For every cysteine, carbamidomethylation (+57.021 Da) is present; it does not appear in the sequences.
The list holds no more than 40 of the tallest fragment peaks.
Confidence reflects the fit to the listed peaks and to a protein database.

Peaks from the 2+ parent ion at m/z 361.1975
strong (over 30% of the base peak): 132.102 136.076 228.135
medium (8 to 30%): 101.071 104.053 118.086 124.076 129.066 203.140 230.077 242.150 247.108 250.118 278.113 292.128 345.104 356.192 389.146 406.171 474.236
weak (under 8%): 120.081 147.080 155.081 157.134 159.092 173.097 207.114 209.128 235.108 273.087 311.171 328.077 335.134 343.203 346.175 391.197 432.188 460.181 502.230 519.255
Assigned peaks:
101.071: a2
129.066: b2
132.102: y1
136.076: immonium Y
203.140: y2
207.114: internal YA-CO
228.135: internal LN
235.108: internal YA
242.150: b3
250.118: internal NY-CO
278.113: internal NY
356.192: b4
391.197: internal LNY
502.230: b5-NH3
519.255: b5
Call: GALNYAL
Est. probability: 95%
Modified residues: none
Elemental formula: C33H52N8O10
Calculated mass: 720.3806 Da
Mass error: -0.3 ppm
Share of listed intensity explained: 61%
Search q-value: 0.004
Measured neutral mass: 720.380 Da
Cleavage: one end was not made by the enzyme
Residues the ladder does not order: G1-A2

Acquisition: The sample was digested using trypsin. These are HCD spectra acquired on Q Exactive HF.